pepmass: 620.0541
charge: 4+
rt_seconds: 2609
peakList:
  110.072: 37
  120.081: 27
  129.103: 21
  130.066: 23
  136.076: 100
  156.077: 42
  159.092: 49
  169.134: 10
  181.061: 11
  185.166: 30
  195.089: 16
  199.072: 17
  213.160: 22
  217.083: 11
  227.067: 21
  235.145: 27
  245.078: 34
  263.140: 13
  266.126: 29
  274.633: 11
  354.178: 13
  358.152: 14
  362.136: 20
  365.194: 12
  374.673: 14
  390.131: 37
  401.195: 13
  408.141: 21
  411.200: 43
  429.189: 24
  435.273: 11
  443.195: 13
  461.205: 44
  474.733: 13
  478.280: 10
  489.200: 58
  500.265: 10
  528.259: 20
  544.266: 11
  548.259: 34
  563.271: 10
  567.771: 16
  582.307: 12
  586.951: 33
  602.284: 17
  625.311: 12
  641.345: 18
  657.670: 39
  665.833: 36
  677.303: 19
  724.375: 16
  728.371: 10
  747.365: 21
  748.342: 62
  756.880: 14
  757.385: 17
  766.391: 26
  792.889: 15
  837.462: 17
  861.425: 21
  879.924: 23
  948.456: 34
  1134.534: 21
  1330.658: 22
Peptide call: EDYVLVAGHYPVWSIAEHGPTH (confident)
Mods: none
Chemical formula: C115H161N29O33
Monoisotopic mass: 2476.1812 Da
Bond coverage: 17 of 21
Protein's organism: Homo sapiens
Precursor neutral mass: 2476.187 Da
Ion assignments:
imm. Y: 136.08
y7: 748.34
b4-H2O: 489.20
imm. W: 159.09
y4: 411.20
y1: 156.08
y18³⁺: 657.67
imm. H: 110.07
b3-H2O: 390.13
y12²⁺: 665.83
y5: 548.26
b2: 245.08
y9: 948.46
y16³⁺: 586.95
int. VL-CO: 185.17
int. AGH: 266.13
int. YV-CO: 235.15
int. AGHY: 429.19
y16²⁺: 879.92
int. VL: 213.16
y12: 1330.66
y13²⁺: 747.37
b3: 408.14
y8: 861.43
b2-H2O: 227.07
y10: 1134.53
y6: 677.30
b5-H2O: 602.28
int. GH: 195.09
y10²⁺: 567.77
int. GHY: 358.15
y7²⁺: 374.67
int. YV: 263.14
y9²⁺: 474.73
y3: 354.18
int. VAGH: 365.19
a2: 217.08
y5²⁺: 274.63
y14³⁺: 544.27
y15³⁺: 563.27

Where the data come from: Sample: Homo sapiens. Note that fragmentation was by HCD.